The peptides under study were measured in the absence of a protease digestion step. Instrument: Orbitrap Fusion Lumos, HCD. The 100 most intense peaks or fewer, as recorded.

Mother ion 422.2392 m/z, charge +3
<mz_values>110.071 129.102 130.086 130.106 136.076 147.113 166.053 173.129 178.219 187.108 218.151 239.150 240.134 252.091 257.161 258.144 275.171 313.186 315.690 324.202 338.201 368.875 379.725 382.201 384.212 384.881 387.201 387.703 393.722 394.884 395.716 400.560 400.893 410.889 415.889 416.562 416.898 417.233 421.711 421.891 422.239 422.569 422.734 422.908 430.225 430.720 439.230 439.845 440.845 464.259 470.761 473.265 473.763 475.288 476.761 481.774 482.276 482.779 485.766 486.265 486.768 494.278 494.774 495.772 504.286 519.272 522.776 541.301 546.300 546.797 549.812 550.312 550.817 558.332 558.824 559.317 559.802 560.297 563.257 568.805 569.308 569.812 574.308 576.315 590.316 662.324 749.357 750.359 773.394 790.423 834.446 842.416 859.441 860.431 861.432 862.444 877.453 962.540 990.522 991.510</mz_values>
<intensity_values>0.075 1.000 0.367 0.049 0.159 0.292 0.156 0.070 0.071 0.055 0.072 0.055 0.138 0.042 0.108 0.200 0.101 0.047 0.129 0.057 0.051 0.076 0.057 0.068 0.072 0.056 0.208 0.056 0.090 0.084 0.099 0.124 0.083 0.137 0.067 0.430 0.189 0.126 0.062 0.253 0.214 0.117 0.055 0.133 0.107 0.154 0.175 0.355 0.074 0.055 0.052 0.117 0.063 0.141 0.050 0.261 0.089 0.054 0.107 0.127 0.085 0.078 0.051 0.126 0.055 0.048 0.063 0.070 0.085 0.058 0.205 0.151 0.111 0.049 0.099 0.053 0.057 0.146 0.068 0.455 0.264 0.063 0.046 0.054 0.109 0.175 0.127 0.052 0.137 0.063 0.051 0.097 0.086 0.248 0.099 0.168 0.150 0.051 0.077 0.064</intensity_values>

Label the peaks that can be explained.
147.113 [y1 +K] | 275.171 [y2 +Q] | 475.288 [y4 +SI] | 590.316 [y5 +D] | 519.272 [y8²⁺ +RQY] | 568.805 [y9²⁺ +V] | 338.201 [b5²⁺] | 790.423 [b6 +D] | 395.716 [b6²⁺] | 877.453 [b7 +S] | 439.230 [b7²⁺] | 495.772 [b8²⁺ +I] | 559.802 [b9²⁺ +Q] | 129.102 [y1-H2O] | 130.086 [y1-NH3] | 257.161 [y2-H2O] | 258.144 [y2-NH3] | 560.297 [y9-NH3²⁺] | 773.394 [b6-NH3] | 387.201 [b6-NH3²⁺] | 859.441 [b7-H2O] | 860.431 [b7-NH3] | 430.225 [b7-H2O²⁺] | 430.720 [b7-NH3²⁺] | 416.562 [p-NH3³⁺] | 422.239 [p³⁺] | 563.257 [int. RQYD] | 136.076 [imm(Y)] | 130.106 [y1-H2O isotope] | 387.703 [b6-NH3²⁺ isotope] | 416.898 [p-NH3³⁺ isotope] | 417.233 [p-NH3³⁺ 2nd isotope] | 569.308 [y9²⁺ isotope] | 569.812 [y9²⁺ 2nd isotope] | 861.432 [b7-NH3 isotope]

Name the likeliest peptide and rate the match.
  KVRQYDSIQK	confident

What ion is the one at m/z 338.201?
The signal at m/z 338.201 corresponds to b5²⁺, namely the first 5 residues (KVRQY), charge 2+.

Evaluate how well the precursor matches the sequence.
Taking 422.2385 as the calculated m/z, the error equals +1.8 ppm.

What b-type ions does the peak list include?
b5, b6, b7, b8 and b9.